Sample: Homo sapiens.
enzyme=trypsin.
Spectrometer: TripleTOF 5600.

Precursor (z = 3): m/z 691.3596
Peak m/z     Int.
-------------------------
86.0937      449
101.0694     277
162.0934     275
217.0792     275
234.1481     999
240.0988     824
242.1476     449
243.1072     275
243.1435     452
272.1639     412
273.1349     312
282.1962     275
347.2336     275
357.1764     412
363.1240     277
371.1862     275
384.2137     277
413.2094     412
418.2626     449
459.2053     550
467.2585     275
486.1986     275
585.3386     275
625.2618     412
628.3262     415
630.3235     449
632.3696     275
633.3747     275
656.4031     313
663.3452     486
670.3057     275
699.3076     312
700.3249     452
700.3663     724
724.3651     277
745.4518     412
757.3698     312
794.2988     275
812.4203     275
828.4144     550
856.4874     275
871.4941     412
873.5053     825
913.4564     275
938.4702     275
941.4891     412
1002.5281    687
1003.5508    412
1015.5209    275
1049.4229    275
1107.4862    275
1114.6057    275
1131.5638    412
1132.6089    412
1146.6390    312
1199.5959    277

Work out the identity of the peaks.
| m/z | ion |
|---|---|
| 234.15 | y(2) |
| 347.23 | y(3) |
| 418.26 | y(4) |
| 632.37 | y(6) |
| 745.45 | y(7) |
| 873.51 | y(8) |
| 1002.53 | y(9) |
| 242.15 | b(2) |
| 357.18 | b(3) |
| 828.41 | b(7) |
| 941.49 | b(8) |
| 1199.60 | b(10) |
| 856.49 | y(8)-NH3 |
| 272.16 | int. ALS |
| 86.09 | L/I immonium |

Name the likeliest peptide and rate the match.
LQDTLEQIEEQLDVALSK
Match confidence: 0.99
Could also be: none

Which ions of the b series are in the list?
b2, b3, b7, b8 and b10.

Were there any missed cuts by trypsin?
Zero.

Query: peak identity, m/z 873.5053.
m/z 873.5053 corresponds to y(8), i.e. the last 8 residues (QLDVALSK), charge 1+.